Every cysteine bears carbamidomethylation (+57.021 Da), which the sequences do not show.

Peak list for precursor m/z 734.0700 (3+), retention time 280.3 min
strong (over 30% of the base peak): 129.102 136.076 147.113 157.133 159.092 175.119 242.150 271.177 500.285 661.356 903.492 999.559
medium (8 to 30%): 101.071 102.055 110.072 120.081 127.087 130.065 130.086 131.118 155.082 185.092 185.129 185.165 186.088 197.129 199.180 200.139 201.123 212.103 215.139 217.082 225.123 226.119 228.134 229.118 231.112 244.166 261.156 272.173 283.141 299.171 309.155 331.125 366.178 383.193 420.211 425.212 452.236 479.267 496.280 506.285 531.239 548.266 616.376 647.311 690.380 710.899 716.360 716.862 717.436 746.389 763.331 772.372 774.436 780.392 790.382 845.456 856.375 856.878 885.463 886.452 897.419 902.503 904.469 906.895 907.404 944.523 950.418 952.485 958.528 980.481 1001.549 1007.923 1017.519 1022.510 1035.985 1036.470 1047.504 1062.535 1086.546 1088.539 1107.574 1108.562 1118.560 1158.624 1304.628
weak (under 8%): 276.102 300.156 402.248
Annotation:
y9	999.559
y9 2+	500.285
y1	175.119
a4	271.177
y8	902.503
y6	717.436
a2	101.071
b3	186.088
y13 2+	710.899
y5	616.376
y8-NH3	885.463
b10	780.392
b4	299.171
b13	1088.539
y3	402.248
Top hit: AGGLPGAAQGPPNLPGQTTIQVR, probability 90%
Bond coverage: 10 of 22
Species: Homo sapiens
Observed mass: 2199.188 Da

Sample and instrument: The sample comes from Homo sapiens. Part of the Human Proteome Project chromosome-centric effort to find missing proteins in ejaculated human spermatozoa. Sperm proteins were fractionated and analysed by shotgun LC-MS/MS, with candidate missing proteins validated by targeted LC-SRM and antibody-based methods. Conditions of this sample: material: ejaculated spermatozoa. Protease for the digest: trypsin. The experiment used HCD for fragmentation.